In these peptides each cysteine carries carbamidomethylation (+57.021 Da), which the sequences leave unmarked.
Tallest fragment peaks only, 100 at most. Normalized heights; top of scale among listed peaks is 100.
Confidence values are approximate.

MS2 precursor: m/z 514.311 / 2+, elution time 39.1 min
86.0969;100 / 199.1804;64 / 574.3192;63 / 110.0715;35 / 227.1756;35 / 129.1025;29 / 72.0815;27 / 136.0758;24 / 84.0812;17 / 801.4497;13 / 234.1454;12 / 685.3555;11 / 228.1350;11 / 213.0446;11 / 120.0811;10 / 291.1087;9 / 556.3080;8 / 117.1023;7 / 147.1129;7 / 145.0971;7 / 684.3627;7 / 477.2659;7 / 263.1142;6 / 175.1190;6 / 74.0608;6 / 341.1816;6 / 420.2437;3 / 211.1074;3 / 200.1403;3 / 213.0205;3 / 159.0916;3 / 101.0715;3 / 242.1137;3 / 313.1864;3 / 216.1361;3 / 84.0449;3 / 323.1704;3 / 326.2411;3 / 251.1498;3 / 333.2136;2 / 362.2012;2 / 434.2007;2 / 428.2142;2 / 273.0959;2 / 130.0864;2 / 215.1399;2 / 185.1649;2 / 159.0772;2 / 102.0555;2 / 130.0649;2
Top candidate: LIVQPGSVSK - 0.99
Modifications: none; Chemical formula: C46H82N12O14; Theoretical neutral mass: 1026.6073 Da; Bond coverage: 8 of 9
Assignments:
ion	m/z
Imm-L/I	86.0969
a2	199.1804
y6	574.3192
b2	227.1756
y1-H2O	129.1025
Imm-V	72.0815
Imm-K-NH3	84.0812
y8	801.4497
y2	234.1454
y7-NH3	685.3555
int. VQ	228.1350
y6-H2O	556.3080
y1	147.1129
y7-H2O	684.3627
y5	477.2659
int. PGSV	341.1816
y4	420.2437
int. VQ-CO	200.1403
Imm-Q	101.0715
int. PGS	242.1137
y2-H2O	216.1361
Imm-Q-NH3	84.0449
b3	326.2411
y3	333.2136
int. PGSVS	428.2142
y1-NH3	130.0864

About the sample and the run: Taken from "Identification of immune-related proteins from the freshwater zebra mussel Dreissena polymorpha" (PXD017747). This sample is of Dreissena polymorpha origin. Proteolytic enzyme: trypsin. Spectrometer: Q Exactive HF.